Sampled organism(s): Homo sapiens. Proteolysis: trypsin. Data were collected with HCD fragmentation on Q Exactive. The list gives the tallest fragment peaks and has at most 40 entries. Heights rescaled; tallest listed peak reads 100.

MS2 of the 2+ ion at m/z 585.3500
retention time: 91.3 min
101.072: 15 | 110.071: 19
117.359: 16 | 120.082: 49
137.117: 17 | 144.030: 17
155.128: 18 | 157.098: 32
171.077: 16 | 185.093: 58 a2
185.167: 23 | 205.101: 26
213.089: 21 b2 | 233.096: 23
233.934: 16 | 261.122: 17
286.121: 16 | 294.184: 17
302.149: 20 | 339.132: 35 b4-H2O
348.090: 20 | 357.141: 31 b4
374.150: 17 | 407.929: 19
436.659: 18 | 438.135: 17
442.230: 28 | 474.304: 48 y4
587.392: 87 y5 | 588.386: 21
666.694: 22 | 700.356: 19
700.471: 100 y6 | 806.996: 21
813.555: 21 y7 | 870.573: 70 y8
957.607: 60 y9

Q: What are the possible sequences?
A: DPSGLLISVIR
Match probability: 0.99

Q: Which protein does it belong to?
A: Exocyst complex component 4 (EXOC4, Q96A65), residues 19 to 29.

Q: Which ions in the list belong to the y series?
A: y4, y5, y6, y7, y8 and y9.

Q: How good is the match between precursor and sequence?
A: Compared with the calculated m/z (585.3481), the error amounts to +3.3 ppm.